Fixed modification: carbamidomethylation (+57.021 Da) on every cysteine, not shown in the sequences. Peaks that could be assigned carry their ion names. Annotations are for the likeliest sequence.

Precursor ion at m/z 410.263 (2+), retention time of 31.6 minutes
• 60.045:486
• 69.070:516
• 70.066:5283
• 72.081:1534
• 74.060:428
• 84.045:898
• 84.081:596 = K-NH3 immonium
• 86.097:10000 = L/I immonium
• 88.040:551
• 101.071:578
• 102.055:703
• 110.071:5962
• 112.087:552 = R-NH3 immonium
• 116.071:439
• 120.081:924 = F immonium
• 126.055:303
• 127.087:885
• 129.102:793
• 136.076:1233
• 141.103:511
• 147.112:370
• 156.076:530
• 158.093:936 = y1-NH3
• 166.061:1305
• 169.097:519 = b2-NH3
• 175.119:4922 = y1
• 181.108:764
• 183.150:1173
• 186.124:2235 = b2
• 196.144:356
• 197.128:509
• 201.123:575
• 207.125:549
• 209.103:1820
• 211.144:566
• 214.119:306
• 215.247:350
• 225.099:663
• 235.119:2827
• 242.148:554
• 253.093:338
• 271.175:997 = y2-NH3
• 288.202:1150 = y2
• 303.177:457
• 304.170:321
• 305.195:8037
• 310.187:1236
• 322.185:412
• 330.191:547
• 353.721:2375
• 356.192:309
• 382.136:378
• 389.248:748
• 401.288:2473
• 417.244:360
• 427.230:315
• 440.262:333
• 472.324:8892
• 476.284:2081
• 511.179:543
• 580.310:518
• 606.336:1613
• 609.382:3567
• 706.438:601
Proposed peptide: KGAKFLR
Reliability: 80%
Other contenders: anything else [20%]
Measured neutral mass: 818.511 Da

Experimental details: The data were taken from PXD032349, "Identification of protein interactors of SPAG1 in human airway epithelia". In terms of species, the sample is from Homo sapiens. Enzyme used for proteolysis: trypsin. Instrument used: Q Exactive HF. Fragmentation used: HCD.